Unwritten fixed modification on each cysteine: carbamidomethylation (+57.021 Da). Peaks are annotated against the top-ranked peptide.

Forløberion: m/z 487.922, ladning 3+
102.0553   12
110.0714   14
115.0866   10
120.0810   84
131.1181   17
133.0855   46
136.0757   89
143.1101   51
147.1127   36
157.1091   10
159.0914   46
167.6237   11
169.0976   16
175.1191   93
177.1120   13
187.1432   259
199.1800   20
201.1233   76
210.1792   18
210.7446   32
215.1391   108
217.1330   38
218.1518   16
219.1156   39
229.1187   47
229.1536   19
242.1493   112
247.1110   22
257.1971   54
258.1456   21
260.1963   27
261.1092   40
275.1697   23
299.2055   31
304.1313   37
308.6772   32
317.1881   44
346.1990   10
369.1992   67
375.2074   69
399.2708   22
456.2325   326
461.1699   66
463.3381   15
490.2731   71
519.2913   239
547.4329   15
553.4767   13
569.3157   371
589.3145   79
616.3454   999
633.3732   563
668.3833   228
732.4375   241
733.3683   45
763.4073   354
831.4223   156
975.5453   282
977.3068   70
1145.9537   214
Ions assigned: {"175.1191": "y1", "369.1992": "y3", "456.2325": "y4", "569.3157": "y5", "668.3833": "y6", "247.1110": "b2", "304.1313": "b3", "157.1091": "y1-18", "219.1156": "a2", "258.1456": "int(LSG)", "102.0553": "imm E", "110.0714": "imm H", "136.0757": "imm Y"}
Best candidate: M(+15.99)VGVVEYVLSGHR, 0.99
Mods: oxidation on M1; Formula: C64H104N18O19S; Monoisotopic mass: 1460.7446 Da; Intensity explained: 22%; Bonds covered: 7 of 12; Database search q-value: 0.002; Protein: Uncharacterized protein (CHLRE_11g477850v5, A0A2K3D8G2); Protein's organism: Chlamydomonas reinhardtii; Precursor neutral mass: 1460.744 Da; Order not shown by the fragments: M1-V2, V4-Y7, G11-H12

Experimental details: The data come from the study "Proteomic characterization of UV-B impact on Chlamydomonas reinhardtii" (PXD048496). The sample derives from Chlamydomonas reinhardtii. Recorded for this sample: material: cells, membrane-enriched pellet; treatment: UV-B; time: 16 h; medium: High Salt Medium. Protease: trypsin. MS/MS acquired on Q Exactive HF.